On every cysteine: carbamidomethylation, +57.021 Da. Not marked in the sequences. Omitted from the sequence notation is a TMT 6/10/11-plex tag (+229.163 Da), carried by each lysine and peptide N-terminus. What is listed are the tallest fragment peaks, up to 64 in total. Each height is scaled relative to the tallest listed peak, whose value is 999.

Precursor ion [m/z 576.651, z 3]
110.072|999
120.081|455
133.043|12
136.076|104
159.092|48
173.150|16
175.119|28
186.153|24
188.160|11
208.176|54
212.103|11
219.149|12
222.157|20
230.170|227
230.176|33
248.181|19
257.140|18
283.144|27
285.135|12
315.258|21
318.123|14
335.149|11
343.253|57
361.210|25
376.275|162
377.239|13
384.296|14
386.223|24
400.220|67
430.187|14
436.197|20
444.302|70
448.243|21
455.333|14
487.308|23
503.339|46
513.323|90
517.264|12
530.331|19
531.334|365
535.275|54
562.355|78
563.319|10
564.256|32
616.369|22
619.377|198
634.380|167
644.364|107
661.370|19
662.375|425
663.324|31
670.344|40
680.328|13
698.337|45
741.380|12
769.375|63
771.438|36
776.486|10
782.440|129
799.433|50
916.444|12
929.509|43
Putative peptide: LTSMHFYGWK - near certain, 99%
Elemental formula: C77[13C]8H124N16[15N]2O18S; Calculated monoisotopic mass: 1726.9271 Da; Explained intensity: 82%; Bond coverage: 9 of 9; Source protein: Ribonucleoside-diphosphate reductase large subunit (RRM1, P23921); Residues: 720-729
Marked peaks: Imm-H = 110.072; Imm-F = 120.081; b4+ = 662.375; b3+ = 531.334; whole tag = 230.170; y3+ = 619.377; a4+ = 634.380; y1+ = 376.275; y4+ = 782.440; b4-H2O+ = 644.364; Imm-Y = 136.076; b3-H2O+ = 513.323; y2+ = 562.355; b2+ = 444.302; b5++ = 400.220; b1+ = 343.253; b5+ = 799.433; Imm-W = 159.092; a3+ = 503.339; y5+ = 929.509; a5+ = 771.438; a1+ = 315.258; int HF-CO = 257.140; int HF = 285.135

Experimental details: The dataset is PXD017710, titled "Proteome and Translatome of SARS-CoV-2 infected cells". Sample source (organism): Homo sapiens. Recorded for this sample: run type: fraction series; material: cells; fraction: 8. Protease: trypsin. Fragment spectra were generated by HCD and measured on Q Exactive HF.